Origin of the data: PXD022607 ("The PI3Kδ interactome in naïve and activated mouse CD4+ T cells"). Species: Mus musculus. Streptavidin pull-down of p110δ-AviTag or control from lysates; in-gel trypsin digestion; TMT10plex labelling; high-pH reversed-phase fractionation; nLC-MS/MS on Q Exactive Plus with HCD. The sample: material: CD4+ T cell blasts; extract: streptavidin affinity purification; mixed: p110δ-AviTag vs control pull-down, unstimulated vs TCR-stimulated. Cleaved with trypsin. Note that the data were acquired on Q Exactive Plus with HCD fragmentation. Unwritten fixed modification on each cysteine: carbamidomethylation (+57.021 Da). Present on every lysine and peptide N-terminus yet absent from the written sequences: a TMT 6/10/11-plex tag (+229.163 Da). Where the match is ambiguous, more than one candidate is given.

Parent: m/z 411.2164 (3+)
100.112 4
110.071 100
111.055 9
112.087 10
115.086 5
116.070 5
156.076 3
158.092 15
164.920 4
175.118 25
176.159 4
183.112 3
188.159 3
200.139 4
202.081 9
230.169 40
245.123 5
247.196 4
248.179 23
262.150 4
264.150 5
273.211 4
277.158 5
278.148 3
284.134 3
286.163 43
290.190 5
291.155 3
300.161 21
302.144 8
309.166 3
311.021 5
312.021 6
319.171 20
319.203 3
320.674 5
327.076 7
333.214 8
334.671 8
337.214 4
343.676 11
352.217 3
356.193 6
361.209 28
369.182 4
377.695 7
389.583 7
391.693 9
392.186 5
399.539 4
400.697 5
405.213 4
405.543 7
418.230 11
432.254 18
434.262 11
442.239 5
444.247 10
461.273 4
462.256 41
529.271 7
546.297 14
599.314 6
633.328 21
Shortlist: {"MTHSNLGSR": "99%"}
Calculated monoisotopic mass: 1230.6342 Da; Intensity explained: 68%; Bonds covered: 8 of 8; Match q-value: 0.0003; Taxon: Mus musculus; Measured neutral mass: 1230.627 Da
Explained peaks: 110.07 is immonium H; 112.09 is immonium R-NH3; 158.09 is y1-NH3; 175.12 is y1; 202.08 is int. SN; 230.17 is intact tag; 245.12 is y2-NH3; 262.15 is y2; 291.16 is b3-H2O++; 300.16 is b3++; 302.14 is y3-NH3; 319.17 is y3; 333.21 is a1; 334.67 is b4-H2O++; 343.68 is b4++; 361.21 is b1; 391.69 is b5-H2O++; 392.19 is b5-NH3++; 400.70 is b5++; 405.21 is parent-H2O+++; 405.54 is parent-NH3+++; 432.25 is y4; 434.26 is a2; 444.25 is b2-H2O; 462.26 is b2; 529.27 is b8++; 546.30 is y5; 599.31 is b3; 633.33 is y6